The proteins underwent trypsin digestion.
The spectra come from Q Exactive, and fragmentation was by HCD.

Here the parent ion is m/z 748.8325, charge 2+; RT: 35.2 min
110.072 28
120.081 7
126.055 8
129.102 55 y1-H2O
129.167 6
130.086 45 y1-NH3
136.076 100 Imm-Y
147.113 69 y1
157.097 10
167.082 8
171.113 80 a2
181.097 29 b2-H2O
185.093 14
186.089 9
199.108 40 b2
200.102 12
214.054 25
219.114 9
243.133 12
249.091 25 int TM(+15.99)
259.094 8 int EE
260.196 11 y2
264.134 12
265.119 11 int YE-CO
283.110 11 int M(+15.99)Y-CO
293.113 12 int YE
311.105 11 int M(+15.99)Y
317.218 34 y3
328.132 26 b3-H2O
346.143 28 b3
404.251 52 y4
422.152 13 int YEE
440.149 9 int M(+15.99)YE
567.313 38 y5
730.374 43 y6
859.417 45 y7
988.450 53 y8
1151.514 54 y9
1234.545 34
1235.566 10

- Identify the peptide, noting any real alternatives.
  PTM(+15.99)YEEYYSGLK
Confidence: almost certain, 99%
Other candidates: nothing close

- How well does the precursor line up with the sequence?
  Error -2.4 ppm vs. calculated m/z 748.8343.

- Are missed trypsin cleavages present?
  None were missed.

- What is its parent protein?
  Transcription initiation factor TFIID subunit 5 (TAF5, Q15542), residues 211 to 222.